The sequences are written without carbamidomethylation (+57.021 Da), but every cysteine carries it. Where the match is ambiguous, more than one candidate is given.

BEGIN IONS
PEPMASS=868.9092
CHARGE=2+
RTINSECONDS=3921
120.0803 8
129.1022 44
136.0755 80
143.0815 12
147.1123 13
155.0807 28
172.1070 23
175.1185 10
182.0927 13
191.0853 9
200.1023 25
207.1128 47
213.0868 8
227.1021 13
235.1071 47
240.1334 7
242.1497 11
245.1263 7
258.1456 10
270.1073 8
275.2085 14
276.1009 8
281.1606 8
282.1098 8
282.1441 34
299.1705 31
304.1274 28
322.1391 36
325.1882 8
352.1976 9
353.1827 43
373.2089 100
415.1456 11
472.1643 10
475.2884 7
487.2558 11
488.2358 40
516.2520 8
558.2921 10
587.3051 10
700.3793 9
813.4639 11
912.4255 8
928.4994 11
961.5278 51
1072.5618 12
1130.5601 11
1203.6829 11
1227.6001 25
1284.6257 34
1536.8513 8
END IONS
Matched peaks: 147.1123: y1 +K, 373.2089: y3 +PE, 488.2358: y4 +D, 587.3051: y5 +V, 700.3793: y6 +L, 813.4639: y7 +I, 928.4994: y8 +D, 1130.5601: y10 +DS, 1227.6001: y11 +P, 1284.6257: y12 +G, 235.1071: b2 +AY, 322.1391: b3 +S, 129.1022: y1-H2O, 258.1456: y2-H2O, 304.1274: b3-H2O, 207.1128: a2, 155.0807: internal GP, 213.0868: internal PD, 227.1021: internal PE, 270.1073: internal GPD, 276.1009: internal SMG, 415.1456: internal PDSD, 136.0755: Y immonium
Matches:
- AYSMGPDSDILVDPEK (confidence 0.99)
Mods: none
Chemical formula: C75H117N17O28S
Calculated monoisotopic mass: 1735.7975 Da
Mass error: +3.7 ppm
Explained intensity: 60%
Backbone bonds with an ion: 12 of 15
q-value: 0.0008
Stretches of unproven order: A1-Y2, D7-S8, P14-E15

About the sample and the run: This sample is of Hyphomicrobium sp. MC8b origin. Conditions of this sample: strain: MC8b; material: cells; medium: mineral minimal medium; time: exponential phase; genome: PRJEB40967. The protein sample was treated with trypsin for digestion. The instrument in this experiment was Q Exactive HF.